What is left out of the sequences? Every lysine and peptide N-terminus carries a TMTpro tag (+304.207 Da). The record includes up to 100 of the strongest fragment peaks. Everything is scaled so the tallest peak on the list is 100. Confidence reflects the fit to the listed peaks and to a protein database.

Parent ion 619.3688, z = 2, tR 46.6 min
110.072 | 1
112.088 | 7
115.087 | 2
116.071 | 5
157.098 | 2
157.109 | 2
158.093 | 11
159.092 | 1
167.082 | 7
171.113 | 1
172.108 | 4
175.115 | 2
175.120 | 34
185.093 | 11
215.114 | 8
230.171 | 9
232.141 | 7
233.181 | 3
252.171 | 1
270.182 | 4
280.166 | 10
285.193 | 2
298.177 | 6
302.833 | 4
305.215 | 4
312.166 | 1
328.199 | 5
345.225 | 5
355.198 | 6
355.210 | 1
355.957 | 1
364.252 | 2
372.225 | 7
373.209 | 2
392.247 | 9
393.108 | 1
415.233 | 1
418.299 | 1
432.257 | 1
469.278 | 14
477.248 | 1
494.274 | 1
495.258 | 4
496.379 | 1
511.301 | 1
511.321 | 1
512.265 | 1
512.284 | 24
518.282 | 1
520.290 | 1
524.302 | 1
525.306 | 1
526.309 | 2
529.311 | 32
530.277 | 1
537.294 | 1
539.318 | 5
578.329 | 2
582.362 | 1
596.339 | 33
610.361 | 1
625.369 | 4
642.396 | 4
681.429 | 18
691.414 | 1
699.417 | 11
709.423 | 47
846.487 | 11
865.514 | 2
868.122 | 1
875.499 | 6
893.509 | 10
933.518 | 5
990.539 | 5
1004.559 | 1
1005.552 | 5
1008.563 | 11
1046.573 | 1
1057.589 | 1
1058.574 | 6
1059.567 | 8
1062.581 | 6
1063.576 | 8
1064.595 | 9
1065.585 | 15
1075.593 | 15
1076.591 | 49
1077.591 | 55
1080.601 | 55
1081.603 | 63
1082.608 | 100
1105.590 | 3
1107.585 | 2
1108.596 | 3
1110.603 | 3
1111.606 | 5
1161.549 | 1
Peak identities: y1 +R (175.120); y2 +G (232.141); y3 +I (345.225); y4 +S (432.257); y5 +P (529.311); y6 +L (642.396); y7 +G (699.417); y8 +F (846.487); b1 +S (392.247); b2 +F (539.318); b3 +G (596.339); b4 +L (709.423); b6 +PS (893.509); y1-18 (157.109); y1-17 (158.093); y2-17 (215.114); y3-17 (328.199); y4-17 (415.233); y5-18 (511.301); y5-17 (512.284); y6-17 (625.369); b3-18 (578.329); b4-18 (691.414); b6-18 (875.499); a1 (364.252); a2 (511.321); a4 (681.429); a6 (865.514); precursor-18^2 (610.361); internal-LPS-18 (280.166); internal-LPS (298.177); internal-GLPS (355.198); immonium R-17 (112.088); cleaved tag (305.215)
Best candidate: SFGLPSIGR [99%]
Chemical formula: C50[13C]7H93N13[15N]2O15
Theoretical neutral mass: 1236.7151 Da
Intensity explained: 38%
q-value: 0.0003
Protein: Propionyl-CoA carboxylase alpha chain, mitochondrial (Pcca, Q91ZA3)
Protein positions: 404-412
Neutral mass: 1236.723 Da
Order not fixed by the main ion series: none

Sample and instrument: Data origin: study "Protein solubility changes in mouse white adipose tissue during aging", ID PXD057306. Species sampled: Mus musculus. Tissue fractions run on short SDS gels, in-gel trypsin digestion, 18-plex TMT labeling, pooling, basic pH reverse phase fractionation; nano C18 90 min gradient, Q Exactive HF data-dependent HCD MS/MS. Experimental condition: run type: fraction series; material: white adipose tissue; fraction: basic pH reverse phase fraction 40. Proteolytic enzyme: trypsin. Instrument used: Q Exactive HF. Fragmentation used: HCD.